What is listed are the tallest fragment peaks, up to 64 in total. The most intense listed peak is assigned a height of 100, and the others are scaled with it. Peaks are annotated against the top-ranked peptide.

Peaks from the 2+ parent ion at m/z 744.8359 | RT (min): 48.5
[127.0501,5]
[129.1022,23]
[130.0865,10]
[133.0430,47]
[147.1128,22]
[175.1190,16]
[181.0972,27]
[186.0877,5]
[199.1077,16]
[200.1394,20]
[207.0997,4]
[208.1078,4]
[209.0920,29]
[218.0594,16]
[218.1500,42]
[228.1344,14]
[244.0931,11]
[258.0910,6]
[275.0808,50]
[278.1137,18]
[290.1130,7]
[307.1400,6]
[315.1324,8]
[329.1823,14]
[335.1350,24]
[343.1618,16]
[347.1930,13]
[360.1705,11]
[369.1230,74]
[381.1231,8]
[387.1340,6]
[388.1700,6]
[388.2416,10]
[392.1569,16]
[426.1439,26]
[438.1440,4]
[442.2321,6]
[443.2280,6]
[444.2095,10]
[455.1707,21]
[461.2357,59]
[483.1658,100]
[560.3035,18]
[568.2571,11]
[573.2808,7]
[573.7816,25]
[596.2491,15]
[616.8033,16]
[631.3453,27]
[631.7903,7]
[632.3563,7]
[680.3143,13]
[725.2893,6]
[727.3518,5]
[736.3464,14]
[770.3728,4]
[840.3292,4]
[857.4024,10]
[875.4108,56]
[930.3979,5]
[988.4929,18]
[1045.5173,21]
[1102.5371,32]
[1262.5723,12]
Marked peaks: 129.1022 = y1-H2O, 130.0865 = y1-NH3, 133.0430 = C(cam) immonium, 147.1128 = y1, 199.1077 = a2, 200.1394 = y2-H2O, 209.0920 = b2-H2O, 218.0594 = int. C(cam)G, 218.1500 = y2, 228.1344 = int. GGL, 244.0931 = int. NE, 258.0910 = int. PC(cam), 275.0808 = int. C(cam)GG, 315.1324 = int. NEA, 329.1823 = y3-H2O, 343.1618 = int. VNE, 347.1930 = y3, 369.1230 = b3-H2O, 387.1340 = b3, 426.1439 = b4-H2O, 443.2280 = y4-H2O, 444.2095 = y4-NH3, 461.2357 = y4, 483.1658 = b5-H2O, 560.3035 = y5, 596.2491 = b6-H2O, 631.3453 = y6, 631.7903 = y12^2, 680.3143 = y13^2, 725.2893 = b7-H2O, 857.4024 = y8-H2O, 875.4108 = y8, 988.4929 = y9, 1045.5173 = y10, 1102.5371 = y11, 1262.5723 = y12
Assignment: EPC(cam)GGLEDAVNEAK
Reliability: 99%
Runners-up: none
PTMs: carbamidomethylation on C3
Chemical formula: C60H97N17O25S
Precursor error: +0.7 ppm
Bond coverage: 12 of 13
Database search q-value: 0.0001

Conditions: Species listed for the study: Homo sapiens and Mus musculus. Conditions of this sample: material: pancreatic islets. The enzyme used for digestion was trypsin. Fragmentation was carried out by HCD, with Q Exactive as the instrument.